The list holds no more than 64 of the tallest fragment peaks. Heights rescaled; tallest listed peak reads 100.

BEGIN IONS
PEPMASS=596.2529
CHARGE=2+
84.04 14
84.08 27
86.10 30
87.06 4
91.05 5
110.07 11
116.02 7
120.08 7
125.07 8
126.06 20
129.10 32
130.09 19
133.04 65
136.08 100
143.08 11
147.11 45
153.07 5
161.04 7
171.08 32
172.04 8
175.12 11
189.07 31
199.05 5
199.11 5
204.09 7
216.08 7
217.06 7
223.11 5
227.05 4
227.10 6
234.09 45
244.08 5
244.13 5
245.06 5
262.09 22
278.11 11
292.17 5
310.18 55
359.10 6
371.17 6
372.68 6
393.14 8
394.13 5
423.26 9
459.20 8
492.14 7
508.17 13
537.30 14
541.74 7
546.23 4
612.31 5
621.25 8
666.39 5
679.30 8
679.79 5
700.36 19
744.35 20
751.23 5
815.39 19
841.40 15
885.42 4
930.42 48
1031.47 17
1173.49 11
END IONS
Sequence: C[Carbamidomethyl]TDDYNIYK
Estimated probability: 99%
Modified residues: carbamidomethylation on C1; Matched intensity: 65%; Bonds covered: 8 of 8; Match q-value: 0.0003; Order not fixed by the main ion series: none
Peak identities:
136.08,Y immonium
133.04,a1
310.18,y2
930.42,y7
234.09,a2
147.11,y1
129.10,y1-H2O
86.10,L/I immonium
84.08,K-NH3 immonium
262.09,b2
700.36,y5
130.09,y1-NH3
815.39,y6
1031.47,y8
537.30,y4
508.17,int DDYN
278.11,int YN
423.26,y3
393.14,int DYN
492.14,b4
359.10,b3-H2O
751.23,b6-H2O
394.13,int DDY
244.08,b2-H2O
292.17,y2-H2O
87.06,N immonium

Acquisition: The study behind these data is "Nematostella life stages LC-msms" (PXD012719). This sample is of Nematostella vectensis origin. The protein sample was treated with trypsin for digestion. The instrument used was Q Exactive. Peaks come from MaxQuant's processed lists, in which most multiply charged fragments are given as 1+.